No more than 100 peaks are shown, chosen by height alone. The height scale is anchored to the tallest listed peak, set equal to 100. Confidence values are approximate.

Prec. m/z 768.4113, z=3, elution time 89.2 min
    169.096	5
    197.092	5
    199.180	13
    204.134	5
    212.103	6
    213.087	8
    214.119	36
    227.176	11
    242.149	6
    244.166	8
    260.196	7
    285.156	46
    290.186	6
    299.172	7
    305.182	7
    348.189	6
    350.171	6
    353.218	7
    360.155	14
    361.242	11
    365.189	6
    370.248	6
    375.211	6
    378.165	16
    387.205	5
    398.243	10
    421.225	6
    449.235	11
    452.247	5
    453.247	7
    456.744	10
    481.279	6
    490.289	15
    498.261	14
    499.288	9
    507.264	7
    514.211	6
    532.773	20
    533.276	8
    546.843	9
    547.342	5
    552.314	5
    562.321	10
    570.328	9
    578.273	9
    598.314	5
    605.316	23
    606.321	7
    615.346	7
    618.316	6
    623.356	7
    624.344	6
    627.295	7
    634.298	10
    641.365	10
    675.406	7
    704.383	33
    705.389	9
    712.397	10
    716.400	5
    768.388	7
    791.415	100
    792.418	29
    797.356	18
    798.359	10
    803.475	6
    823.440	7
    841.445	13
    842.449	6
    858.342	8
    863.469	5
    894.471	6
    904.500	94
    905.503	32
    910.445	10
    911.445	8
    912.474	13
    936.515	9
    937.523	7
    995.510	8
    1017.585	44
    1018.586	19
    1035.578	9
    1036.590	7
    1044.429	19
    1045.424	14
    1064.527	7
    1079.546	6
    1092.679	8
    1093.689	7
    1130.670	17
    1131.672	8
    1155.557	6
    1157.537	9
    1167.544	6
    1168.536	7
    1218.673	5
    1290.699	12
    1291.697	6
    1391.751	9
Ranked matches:
1. VNALTAAAEATC[Carbamidomethyl]LILSVDETIK, 99%
Mods: carbamidomethylation on C12
Calculated mass: 2302.2090 Da
Backbone bonds with an ion: 19 of 21
Protein: T-complex protein 1 subunit eta (PSYICH_LOCUS4413, A0A9P0CRP6)
Residues: 500-521
Precursor neutral mass: 2302.212 Da
Peak identities: 197.092 (b2-NH3) | 199.180 (internal LI-CO) | 214.119 (b2) | 227.176 (internal LI) | 260.196 (y2) | 285.156 (b3) | 299.172 (internal NAL) | 361.242 (y3) | 370.248 (a4) | 387.205 (y7-H2O++) | 398.243 (b4) | 481.279 (b5-H2O) | 490.289 (y4) | 499.288 (b5) | 552.314 (b6-H2O) | 570.328 (b6) | 605.316 (y5) | 606.321 (y5 isotope) | 623.356 (b7-H2O) | 624.344 (b7-NH3) | 641.365 (b7) | 704.383 (y6) | 705.389 (y6 isotope) | 712.397 (b8) | 791.415 (y7) | 792.418 (y7 isotope) | 823.440 (b9-H2O) | 841.445 (b9) | 842.449 (b9 isotope) | 894.471 (b10-H2O) | 904.500 (y8) | 905.503 (y8 isotope) | 912.474 (b10) | 995.510 (b11-H2O) | 1017.585 (y9) | 1018.586 (y9 isotope) | 1130.670 (y10) | 1131.672 (y10 isotope) | 1155.557 (b12-H2O) | 1290.699 (y11) | 1291.697 (y11 isotope) | 1391.751 (y12)

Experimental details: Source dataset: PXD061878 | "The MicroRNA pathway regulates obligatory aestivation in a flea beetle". This sample is of Psylliodes chrysocephalus origin. The sample: material: whole body, adult females (pool of 4). Enzymatic digestion was performed using trypsin. Fragment spectra were generated by HCD and measured on Q Exactive.